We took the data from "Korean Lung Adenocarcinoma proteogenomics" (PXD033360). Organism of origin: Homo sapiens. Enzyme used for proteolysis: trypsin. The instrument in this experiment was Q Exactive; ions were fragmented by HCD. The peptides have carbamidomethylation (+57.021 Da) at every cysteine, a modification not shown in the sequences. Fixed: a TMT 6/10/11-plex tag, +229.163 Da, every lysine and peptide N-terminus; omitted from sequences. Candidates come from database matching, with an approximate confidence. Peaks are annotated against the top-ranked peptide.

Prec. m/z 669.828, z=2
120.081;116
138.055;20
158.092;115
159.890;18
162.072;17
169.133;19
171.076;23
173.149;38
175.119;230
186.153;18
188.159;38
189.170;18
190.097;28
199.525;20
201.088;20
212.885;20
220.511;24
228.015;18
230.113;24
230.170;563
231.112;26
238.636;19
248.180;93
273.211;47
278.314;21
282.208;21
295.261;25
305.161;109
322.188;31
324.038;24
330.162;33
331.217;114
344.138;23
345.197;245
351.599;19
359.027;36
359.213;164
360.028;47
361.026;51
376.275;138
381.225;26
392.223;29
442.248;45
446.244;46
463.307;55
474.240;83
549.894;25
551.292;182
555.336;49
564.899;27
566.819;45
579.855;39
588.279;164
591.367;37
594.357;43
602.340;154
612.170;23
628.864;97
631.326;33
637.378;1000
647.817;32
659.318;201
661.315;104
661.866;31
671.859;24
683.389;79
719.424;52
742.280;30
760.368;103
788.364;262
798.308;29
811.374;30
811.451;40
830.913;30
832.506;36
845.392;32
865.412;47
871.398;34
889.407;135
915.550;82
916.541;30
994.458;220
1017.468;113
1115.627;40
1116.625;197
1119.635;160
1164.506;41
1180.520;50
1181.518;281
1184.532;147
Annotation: y1 at 175.12; y2 at 322.19; y4 at 551.29; y7 at 865.41; y8 at 994.46; b1 at 345.20; b2 at 474.24; b3 at 588.28; b4 at 659.32; b5 at 788.36; b6 at 889.41; b7 at 1017.47; y1-NH3 at 158.09; y2-NH3 at 305.16; b6-H2O at 871.40; a2 at 446.24; a4 at 631.33; a5 at 760.37; parent-NH3^2+ at 661.32; immonium F at 120.08; cleaved tag at 230.17
Putative peptide: DENAETQFR, 0.99
Chemical formula: C53[13C]4H88N15[15N]O21; Calculated mass: 1337.6414 Da; Explained intensity: 41%; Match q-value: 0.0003; Protein: DnaJ homolog subfamily C member 1 (DNAJC1, Q96KC8); Taxon: Homo sapiens; Observed mass: 1337.641 Da; Order not shown by the fragments: none